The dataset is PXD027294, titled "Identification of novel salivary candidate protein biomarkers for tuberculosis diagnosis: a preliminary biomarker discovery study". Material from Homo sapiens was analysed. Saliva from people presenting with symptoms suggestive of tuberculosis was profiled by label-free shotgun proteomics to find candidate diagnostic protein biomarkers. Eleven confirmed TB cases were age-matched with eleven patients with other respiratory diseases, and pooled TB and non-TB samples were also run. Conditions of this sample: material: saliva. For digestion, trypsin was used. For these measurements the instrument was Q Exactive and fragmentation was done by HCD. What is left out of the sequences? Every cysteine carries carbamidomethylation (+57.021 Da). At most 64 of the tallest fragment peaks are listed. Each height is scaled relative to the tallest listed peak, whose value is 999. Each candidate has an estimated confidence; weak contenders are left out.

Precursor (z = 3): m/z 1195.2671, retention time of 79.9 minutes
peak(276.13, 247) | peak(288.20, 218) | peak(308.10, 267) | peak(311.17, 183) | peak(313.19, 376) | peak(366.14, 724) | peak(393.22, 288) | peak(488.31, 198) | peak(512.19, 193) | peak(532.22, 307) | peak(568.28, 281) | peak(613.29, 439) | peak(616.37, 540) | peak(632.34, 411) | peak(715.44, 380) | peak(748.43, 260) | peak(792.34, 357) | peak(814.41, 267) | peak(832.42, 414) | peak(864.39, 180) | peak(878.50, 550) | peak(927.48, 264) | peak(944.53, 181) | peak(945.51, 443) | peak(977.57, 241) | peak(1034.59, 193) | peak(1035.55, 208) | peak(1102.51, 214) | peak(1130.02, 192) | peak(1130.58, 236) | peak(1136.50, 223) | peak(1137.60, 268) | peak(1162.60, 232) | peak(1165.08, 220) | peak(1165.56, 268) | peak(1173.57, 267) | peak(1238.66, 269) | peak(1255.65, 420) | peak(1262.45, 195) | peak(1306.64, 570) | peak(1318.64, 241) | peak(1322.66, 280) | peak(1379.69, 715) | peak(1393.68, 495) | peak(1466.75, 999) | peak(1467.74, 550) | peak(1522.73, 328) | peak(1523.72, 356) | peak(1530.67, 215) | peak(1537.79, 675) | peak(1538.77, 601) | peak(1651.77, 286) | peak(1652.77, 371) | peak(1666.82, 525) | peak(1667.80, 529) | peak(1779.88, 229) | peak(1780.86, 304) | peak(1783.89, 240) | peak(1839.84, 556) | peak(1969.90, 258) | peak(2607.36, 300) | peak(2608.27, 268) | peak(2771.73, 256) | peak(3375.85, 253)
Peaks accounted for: y2 (288.20), y4 (488.31), y5 (616.37), y6 (715.44), y7 (878.50), y8 (977.57), y9 (1137.60), y11 (1322.66), y12 (1379.69), y13 (1466.75), y14 (1537.79), y15 (1666.82), y16 (1779.88), y21^2 (1165.08), b7 (832.42), b8 (945.51), b11 (1255.65), b7-H2O (814.41), b8-H2O (927.48), b11-NH3 (1238.66), b14-H2O (1522.73), b14-NH3 (1523.72), internal PNV (311.17)
Putative peptide: LVFQQDTLPNVPGMYTLEASGQGCVYVQTVLR
Probability correct: 99%
Mods: only the fixed ones
Elemental formula: C159H251N41O49S2
Calculated monoisotopic mass: 3582.7851 Da
Matched intensity: 41%
Backbone bonds with an ion: 16 of 31
Species: Homo sapiens
Neutral mass: 3582.779 Da
Order not fixed by the main ion series: L1-T7, P9-V11, P12-T16, Q22-G23, T29-V30, L31-R32